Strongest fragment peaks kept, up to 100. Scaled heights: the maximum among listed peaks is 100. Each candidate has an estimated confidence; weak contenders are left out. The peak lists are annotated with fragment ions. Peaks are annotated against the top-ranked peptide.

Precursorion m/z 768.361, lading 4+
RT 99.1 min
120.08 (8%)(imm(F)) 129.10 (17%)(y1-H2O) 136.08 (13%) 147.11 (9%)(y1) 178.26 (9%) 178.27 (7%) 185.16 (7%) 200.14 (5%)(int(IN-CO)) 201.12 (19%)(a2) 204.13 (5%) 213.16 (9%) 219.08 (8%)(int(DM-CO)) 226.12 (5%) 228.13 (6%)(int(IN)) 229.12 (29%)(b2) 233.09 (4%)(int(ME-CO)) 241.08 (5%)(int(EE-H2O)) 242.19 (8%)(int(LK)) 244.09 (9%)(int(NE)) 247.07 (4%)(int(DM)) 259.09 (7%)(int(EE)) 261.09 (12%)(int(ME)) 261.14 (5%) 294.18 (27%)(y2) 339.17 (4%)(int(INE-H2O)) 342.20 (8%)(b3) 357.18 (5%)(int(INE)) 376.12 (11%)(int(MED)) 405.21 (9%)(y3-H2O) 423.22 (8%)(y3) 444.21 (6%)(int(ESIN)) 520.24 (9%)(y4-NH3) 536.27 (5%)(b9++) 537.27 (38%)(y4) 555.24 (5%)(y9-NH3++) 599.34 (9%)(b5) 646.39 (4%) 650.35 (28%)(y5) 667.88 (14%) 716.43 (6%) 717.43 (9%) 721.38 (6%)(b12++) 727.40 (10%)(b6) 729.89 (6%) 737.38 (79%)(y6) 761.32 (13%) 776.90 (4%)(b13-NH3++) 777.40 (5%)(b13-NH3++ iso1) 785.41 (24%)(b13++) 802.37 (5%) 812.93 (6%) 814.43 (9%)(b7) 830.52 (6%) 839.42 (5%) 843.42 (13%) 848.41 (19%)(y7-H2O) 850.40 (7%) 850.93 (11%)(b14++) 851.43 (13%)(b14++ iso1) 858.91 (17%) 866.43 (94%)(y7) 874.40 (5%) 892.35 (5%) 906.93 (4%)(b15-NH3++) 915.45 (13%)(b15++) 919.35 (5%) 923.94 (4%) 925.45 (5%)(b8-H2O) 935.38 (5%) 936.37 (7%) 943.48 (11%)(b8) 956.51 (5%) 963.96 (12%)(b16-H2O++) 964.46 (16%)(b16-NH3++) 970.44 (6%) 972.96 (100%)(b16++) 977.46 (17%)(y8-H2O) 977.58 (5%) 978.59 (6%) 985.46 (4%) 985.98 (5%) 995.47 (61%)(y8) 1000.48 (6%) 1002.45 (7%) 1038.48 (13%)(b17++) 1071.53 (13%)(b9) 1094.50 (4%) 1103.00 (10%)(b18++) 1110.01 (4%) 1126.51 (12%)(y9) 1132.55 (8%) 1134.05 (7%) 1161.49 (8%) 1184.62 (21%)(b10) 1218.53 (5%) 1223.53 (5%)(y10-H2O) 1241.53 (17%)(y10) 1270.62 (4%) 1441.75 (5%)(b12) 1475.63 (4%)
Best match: VELKEQSEQLKEQMEDMEESINEFK (99%)
Modifications: none
Theoretical neutral mass: 3069.4158 Da
Matched intensity: 76%
Cleavages seen: 21 of 24
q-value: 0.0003
Protein: Structural maintenance of chromosomes protein 4 (SMC4, Q12267)
Position in protein: 1059-1083

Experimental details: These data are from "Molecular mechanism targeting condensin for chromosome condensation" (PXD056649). The sample derives from Saccharomyces cerevisiae. Sample conditions: material: recombinant full-length Sgo1 with condensin holo-complex; treatment: BS3 crosslinking; extract: gel band, GluC then trypsin digest. For digestion, trypsin was used. Spectrometer: Orbitrap Fusion Lumos.